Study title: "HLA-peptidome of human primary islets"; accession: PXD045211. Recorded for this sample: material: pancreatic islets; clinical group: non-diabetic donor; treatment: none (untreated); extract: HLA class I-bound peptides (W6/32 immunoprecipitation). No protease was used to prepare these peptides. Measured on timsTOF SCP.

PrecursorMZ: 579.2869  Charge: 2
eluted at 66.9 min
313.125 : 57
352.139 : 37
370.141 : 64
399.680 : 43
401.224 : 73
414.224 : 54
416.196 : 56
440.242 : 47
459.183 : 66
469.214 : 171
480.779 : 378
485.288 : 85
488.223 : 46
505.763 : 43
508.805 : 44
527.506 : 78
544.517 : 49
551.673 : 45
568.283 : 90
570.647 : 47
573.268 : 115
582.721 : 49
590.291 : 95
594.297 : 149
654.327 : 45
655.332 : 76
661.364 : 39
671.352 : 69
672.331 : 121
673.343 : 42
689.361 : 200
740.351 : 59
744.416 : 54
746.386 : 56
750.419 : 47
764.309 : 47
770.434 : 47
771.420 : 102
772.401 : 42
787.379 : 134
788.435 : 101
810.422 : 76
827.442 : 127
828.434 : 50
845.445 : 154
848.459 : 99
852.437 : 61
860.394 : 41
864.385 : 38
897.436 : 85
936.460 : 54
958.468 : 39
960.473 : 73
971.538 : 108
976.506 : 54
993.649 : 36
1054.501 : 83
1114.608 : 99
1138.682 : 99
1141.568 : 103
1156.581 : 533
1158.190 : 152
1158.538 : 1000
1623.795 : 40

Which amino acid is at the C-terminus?
Residue: tyrosine (Y).

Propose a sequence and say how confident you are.
GFTLGNVVGMY - 99%

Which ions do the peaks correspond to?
{"b7": 689.361, "y4": 469.214, "b9": 845.445, "b9-H2O": 827.442, "b7-NH3": 672.331, "b6-NH3": 573.268, "b8-NH3": 771.420, "b8": 788.435, "b6": 590.291, "y5": 568.283, "b4-H2O": 401.224, "b7-H2O": 671.352, "y3": 370.141, "y8": 852.437, "y2": 313.125, "y9-NH3": 936.460, "b10": 976.506, "b9-NH3": 828.434, "b8-H2O": 770.434, "b7-NH3 iso1": 673.343, "b10-H2O": 958.468, "a7": 661.364, "y3-H2O": 352.139}